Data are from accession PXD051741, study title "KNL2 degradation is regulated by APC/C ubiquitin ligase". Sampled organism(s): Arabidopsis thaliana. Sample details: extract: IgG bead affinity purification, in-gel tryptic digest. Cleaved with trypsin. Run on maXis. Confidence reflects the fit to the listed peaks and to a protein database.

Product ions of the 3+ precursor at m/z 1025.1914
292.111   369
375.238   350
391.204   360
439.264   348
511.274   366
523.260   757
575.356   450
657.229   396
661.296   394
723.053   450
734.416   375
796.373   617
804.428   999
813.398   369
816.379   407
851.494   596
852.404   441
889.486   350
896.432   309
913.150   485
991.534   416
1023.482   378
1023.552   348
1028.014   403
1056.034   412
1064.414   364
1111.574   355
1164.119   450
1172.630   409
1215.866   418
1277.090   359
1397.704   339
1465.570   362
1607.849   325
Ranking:
1. LMEPVYYVEIQTPIDC(+57.02)VTAIYTVLSR, 60%
Identified fragments:
292.111   369 (n/a)
375.238   350 (y3)
391.204   360 (n/a)
439.264   348 (n/a)
511.274   366 (n/a)
523.260   757 (internal PVYY)
575.356   450 (y5)
657.229   396 (n/a)
661.296   394 (n/a)
723.053   450 (n/a)
734.416   375 (n/a)
796.373   617 (n/a)
804.428   999 (y14++)
813.398   369 (n/a)
816.379   407 (n/a)
851.494   596 (y7)
852.404   441 (n/a)
889.486   350 (n/a)
896.432   309 (b7)
913.150   485 (n/a)
991.534   416 (n/a)
1023.482   378 (n/a)
1023.552   348 (n/a)
1028.014   403 (n/a)
1056.034   412 (n/a)
1064.414   364 (n/a)
1111.574   355 (n/a)
1164.119   450 (n/a)
1172.630   409 (n/a)
1215.866   418 (n/a)
1277.090   359 (n/a)
1397.704   339 (y12)
1465.570   362 (n/a)
1607.849   325 (y14)